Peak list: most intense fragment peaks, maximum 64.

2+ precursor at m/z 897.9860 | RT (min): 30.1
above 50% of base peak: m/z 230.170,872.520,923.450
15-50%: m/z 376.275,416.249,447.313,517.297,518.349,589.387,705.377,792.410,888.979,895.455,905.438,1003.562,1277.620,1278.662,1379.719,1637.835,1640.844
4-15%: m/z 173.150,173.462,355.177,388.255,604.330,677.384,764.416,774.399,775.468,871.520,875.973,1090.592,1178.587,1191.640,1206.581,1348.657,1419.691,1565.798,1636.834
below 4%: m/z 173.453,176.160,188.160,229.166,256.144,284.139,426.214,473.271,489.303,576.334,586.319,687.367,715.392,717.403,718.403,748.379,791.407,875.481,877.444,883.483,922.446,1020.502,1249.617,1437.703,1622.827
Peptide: (tmt)-WTSTSMPWAAAK(tmt) (confidence 99%)
PTMs: a TMT 6/10/11-plex tag on the N-terminus and a TMT 6/10/11-plex tag on K12; Chemical formula: C77[13C]8H129N17[15N]2O21S; Error: +1.9 ppm; Bonds covered: 11 of 11; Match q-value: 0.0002; Protein match: Isoaspartyl peptidase/L-asparaginase (ASRGL1, Q7L266); Location: 278-289; Organism: Homo sapiens; Precursor neutral mass: 1793.957 Da; Order not shown by the fragments: none
Labelled peaks:
ion	m/z
y6	872.520
tag ion	230.170
b6	923.450
b5	792.410
y1	376.275
y3	518.349
b1	416.249
y2	447.313
y11	1379.719
y4	589.387
b6-H2O	905.438
b4	705.377
y10	1278.662
b2	517.297
y7	1003.562
a6	895.455
b9	1277.620
parent-H2O^2	888.979
y8	1090.592
b5-H2O	774.399
b10	1348.657
b3	604.330
a1	388.255
b8	1206.581
y9	1191.640
b11	1419.691
y5	775.468
a5	764.416
a8	1178.587
a4	677.384
int PWA	355.177
int PW	284.139
b4-H2O	687.367
int PWAA	426.214
a2	489.303
a3	576.334
b7	1020.502
int PW-CO	256.144
a9	1249.617
b3-H2O	586.319

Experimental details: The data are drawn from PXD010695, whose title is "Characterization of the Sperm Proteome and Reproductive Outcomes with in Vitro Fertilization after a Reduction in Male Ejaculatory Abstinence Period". Sample origin: Homo sapiens. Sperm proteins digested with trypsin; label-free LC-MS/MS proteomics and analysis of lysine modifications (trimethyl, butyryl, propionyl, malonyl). Sample details: material: sperm from semen; clinical group: normal. Cleaved with trypsin. The mass spectrometer used was Orbitrap Fusion, with HCD as the fragmentation method.